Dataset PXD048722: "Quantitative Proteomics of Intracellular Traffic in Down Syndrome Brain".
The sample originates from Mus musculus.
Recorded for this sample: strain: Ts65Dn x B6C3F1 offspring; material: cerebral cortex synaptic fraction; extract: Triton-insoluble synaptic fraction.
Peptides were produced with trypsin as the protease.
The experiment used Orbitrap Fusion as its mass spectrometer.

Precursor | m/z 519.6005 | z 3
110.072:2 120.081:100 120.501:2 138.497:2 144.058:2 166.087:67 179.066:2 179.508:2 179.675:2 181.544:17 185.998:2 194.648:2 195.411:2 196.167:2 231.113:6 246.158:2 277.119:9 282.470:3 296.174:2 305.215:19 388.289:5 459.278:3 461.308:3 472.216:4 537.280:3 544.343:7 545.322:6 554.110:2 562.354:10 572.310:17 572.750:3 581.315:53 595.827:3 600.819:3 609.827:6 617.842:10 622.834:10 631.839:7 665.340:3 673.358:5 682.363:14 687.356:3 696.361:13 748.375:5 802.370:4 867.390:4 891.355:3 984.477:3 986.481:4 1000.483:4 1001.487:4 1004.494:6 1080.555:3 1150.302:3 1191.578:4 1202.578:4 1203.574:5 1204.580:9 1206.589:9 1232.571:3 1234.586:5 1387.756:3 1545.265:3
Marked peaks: y(1) at 166.087, y(7) at 867.390, b(2) at 562.354, b(5)^2 at 459.278, b(7)^2 at 581.315, b(8)^2 at 631.839, b(9)^2 at 696.361, y(2)-H2O at 277.119, b(2)-H2O at 544.343, b(2)-NH3 at 545.322, b(7)-H2O^2 at 572.310, b(8)-H2O^2 at 622.834, b(9)-H2O^2 at 687.356, internal ARED at 472.216, imm(F) at 120.081, intact tag at 305.215
Rank 1: EK(tmtpro)QAREDTEF, secure, 99%
Mods: a TMTpro tag on K2
Theoretical neutral mass: 1555.7803 Da
Mass error: -0.4 ppm
Matched intensity: 63%
From protein: Calcyclin-binding protein (Cacybp, Q9CXW3)
Position in protein: 220-229
Taxon: Mus musculus
Measured neutral mass: 1555.780 Da
Order not fixed by the main ion series: E1-K2, A4-R5, E6-D7